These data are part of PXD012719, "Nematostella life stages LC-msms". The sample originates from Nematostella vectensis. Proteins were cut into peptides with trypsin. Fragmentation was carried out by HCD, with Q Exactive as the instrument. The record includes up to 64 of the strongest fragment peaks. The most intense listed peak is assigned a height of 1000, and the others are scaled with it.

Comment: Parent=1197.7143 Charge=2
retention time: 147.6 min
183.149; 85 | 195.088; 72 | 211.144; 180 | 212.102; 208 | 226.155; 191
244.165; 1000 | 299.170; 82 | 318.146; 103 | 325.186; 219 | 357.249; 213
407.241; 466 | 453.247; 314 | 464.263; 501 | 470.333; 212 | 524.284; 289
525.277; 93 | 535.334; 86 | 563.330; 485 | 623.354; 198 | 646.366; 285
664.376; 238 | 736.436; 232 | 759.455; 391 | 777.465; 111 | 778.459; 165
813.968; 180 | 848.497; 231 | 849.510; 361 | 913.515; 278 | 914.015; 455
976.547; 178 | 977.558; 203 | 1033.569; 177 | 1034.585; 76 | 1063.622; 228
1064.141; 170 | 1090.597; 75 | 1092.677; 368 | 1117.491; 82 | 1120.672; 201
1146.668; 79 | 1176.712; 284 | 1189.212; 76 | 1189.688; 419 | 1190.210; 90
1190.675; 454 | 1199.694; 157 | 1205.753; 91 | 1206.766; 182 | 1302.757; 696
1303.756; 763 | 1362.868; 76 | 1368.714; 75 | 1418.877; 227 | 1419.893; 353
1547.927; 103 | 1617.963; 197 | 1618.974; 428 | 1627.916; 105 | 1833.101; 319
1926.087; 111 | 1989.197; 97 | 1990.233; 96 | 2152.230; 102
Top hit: (+43.01)-LLHGVTIAQGGVLPNIQAVLLPK
Match confidence: moderate, 75%
Other possibilities: another sequence or form - very weak, 25%
Measured neutral mass: 2393.414 Da
Peaks accounted for:
183.149; 85 <int. LP-CO> | 195.088; 72 <int. HG> | 211.144; 180 <int. LP> | 212.102; 208 <int. PN> | 226.155; 191 <y2-H2O>
244.165; 1000 <y2> | 299.170; 82 <int. QAV> | 318.146; 103 <?> | 325.186; 219 <int. LPN> | 357.249; 213 <y3>
407.241; 466 <b3> | 453.247; 314 <int. PNIQ> | 464.263; 501 <b4> | 470.333; 212 <y4> | 524.284; 289 <int. PNIQA>
525.277; 93 <?> | 535.334; 86 <a5> | 563.330; 485 <b5> | 623.354; 198 <int. PNIQAV> | 646.366; 285 <b6-H2O>
664.376; 238 <b6> | 736.436; 232 <?> | 759.455; 391 <b7-H2O> | 777.465; 111 <b7> | 778.459; 165 <?>
813.968; 180 <b16++> | 848.497; 231 <b8> | 849.510; 361 <?> | 913.515; 278 <b18++> | 914.015; 455 <b18++ iso1>
976.547; 178 <b9> | 977.558; 203 <b9 iso1> | 1033.569; 177 <b10> | 1034.585; 76 <?> | 1063.622; 228 <?>
1064.141; 170 <?> | 1090.597; 75 <b11> | 1092.677; 368 <y10> | 1117.491; 82 <?> | 1120.672; 201 <?>
1146.668; 79 <?> | 1176.712; 284 <?> | 1189.212; 76 <precursor-NH3++> | 1189.688; 419 <?> | 1190.210; 90 <?>
1190.675; 454 <?> | 1199.694; 157 <?> | 1205.753; 91 <y11> | 1206.766; 182 <?> | 1302.757; 696 <b13>
1303.756; 763 <b13 iso1> | 1362.868; 76 <?> | 1368.714; 75 <?> | 1418.877; 227 <y14> | 1419.893; 353 <?>
1547.927; 103 <?> | 1617.963; 197 <y16> | 1618.974; 428 <?> | 1627.916; 105 <?> | 1833.101; 319 <?>
1926.087; 111 <?> | 1989.197; 97 <?> | 1990.233; 96 <?> | 2152.230; 102 <?>